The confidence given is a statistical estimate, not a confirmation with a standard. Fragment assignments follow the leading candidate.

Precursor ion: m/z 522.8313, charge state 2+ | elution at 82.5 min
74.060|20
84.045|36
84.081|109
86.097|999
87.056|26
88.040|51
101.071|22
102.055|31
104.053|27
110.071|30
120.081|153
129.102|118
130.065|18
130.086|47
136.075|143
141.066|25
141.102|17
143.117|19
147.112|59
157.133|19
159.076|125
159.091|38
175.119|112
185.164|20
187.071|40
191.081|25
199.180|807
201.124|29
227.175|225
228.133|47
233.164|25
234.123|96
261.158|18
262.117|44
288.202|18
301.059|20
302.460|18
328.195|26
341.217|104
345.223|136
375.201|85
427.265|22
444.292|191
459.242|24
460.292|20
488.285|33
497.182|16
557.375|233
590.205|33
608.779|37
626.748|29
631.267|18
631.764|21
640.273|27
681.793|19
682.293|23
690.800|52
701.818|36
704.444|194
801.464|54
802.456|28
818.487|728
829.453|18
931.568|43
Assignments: {"175.119": "y1 +R", "288.202": "y2 +L", "345.223": "y3 +G", "444.292": "y4 +V", "557.375": "y5 +L", "704.444": "y6 +F", "818.487": "y7 +N", "931.568": "y8 +I", "227.175": "b2 +LI", "341.217": "b3 +N", "488.285": "b4 +F", "328.195": "y3-NH3", "427.265": "y4-NH3", "801.464": "y7-NH3", "199.180": "a2", "460.292": "a4", "228.133": "IN internal", "233.164": "FL-CO internal", "234.123": "NF-CO internal", "261.158": "FL internal", "262.117": "NF internal", "375.201": "INF internal", "86.097": "L/I immonium", "87.056": "N immonium", "120.081": "F immonium"}
Top hit: LINFLVGLR [confident]
Modifications: none
Molecular formula: C50H85N13O11
Monoisotopic mass: 1043.6492 Da
Error: -1.1 ppm
Backbone bonds with an ion: 8 of 8
Neutral mass: 1043.648 Da
Order taken from the database: none

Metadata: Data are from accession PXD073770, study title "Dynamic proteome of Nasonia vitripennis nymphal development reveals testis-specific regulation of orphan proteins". In terms of species, the sample is from Nasonia vitripennis. Proteolysis was carried out with trypsin. Instrument for these spectra: Q Exactive HF.